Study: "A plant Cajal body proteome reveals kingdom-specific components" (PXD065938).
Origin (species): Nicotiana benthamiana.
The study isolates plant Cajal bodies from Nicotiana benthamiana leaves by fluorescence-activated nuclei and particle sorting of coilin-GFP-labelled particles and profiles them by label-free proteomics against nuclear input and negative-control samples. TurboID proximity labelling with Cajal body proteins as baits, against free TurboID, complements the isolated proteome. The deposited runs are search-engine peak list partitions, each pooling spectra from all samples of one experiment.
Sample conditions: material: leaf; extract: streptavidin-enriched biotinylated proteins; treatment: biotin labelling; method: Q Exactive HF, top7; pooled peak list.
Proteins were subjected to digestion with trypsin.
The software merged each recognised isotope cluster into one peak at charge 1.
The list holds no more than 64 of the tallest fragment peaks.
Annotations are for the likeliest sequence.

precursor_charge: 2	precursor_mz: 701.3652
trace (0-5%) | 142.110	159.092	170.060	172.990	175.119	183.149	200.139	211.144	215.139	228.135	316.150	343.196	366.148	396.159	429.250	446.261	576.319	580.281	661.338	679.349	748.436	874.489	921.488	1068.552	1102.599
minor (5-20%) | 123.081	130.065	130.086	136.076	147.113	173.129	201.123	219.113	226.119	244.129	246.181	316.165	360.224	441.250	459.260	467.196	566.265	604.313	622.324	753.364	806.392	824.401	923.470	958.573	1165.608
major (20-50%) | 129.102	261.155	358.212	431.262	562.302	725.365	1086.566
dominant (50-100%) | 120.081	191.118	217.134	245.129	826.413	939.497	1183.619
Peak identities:
  147.113 y1 +K
  261.155 y2 +N
  360.224 y3 +V
  431.262 y4 +A
  562.302 y5 +M
  725.365 y6 +Y
  826.413 y7 +T
  939.497 y8 +L
  1086.566 y9 +F
  1183.619 y10 +P
  219.113 b2 +AF
  316.165 b3 +P
  576.319 b5 +FL
  129.102 y1-H2O
  130.086 y1-NH3
  244.129 y2-NH3
  343.196 y3-NH3
  921.488 y8-H2O
  1068.552 y9-H2O
  1165.608 y10-H2O
  191.118 a2
  215.139 int(LT)
  217.134 int(FP-CO)
  245.129 int(FP)
  358.212 int(PFL)
  366.148 int(YMA)
  396.159 int(TYM)
  459.260 int(PFLT)
  467.196 int(TYMA)
  622.324 int(PFLTY)
  753.364 int(PFLTYM)
  120.081 immonium F
  136.076 immonium Y
Proposed peptide: AFPFLTYMAVNK
Confidence in the match: 99%
Mass error: -0.3 ppm
Share of listed intensity explained: 84%
Backbone bonds with an ion: 10 of 11
Neutral mass: 1400.716 Da